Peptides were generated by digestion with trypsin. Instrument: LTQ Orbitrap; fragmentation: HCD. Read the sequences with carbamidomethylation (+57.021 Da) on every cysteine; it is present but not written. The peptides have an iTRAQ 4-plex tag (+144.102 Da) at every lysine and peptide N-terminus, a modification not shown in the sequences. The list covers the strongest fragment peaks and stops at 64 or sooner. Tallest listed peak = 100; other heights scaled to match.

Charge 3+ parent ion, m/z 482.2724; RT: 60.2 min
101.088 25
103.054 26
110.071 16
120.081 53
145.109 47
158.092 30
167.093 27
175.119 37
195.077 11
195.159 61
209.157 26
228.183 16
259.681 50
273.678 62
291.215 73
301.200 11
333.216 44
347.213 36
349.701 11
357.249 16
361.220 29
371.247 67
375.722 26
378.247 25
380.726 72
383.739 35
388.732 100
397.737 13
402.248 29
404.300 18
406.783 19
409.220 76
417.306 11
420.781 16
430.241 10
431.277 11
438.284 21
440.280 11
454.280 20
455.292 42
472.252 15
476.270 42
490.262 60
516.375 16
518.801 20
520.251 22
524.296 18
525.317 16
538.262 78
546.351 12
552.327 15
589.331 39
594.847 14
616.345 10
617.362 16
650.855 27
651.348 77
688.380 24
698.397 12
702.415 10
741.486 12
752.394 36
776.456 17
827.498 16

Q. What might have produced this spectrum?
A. KEFTLEFSR
Assignment confidence: 0.99

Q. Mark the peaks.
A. 388.732 is b(4)-H2O^2+, 538.262 is y(4), 651.348 is y(5), 409.220 is y(3), 273.678 is b(2)^2+, 120.081 is immonium F, 145.109 is whole tag, 476.270 is parent-H2O^3+, 175.119 is y(1), 347.213 is b(3)^2+, 752.394 is y(6), 158.092 is y(1)-NH3, 209.157 is b(1)^2+, 520.251 is y(4)-H2O, 518.801 is b(6)^2+, 454.280 is b(5)^2+, 776.456 is b(4)-H2O, 397.737 is b(4)^2+, 546.351 is b(2), 417.306 is b(1)

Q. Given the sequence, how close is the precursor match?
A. Calculation gives m/z 482.2728, hence an error of -0.8 ppm.

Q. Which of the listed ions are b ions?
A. b1, b2, b3, b4, b5 and b6.

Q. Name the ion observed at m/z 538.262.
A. The signal at m/z 538.262 is annotated y(4): the last 4 residues (EFSR), charge 1+.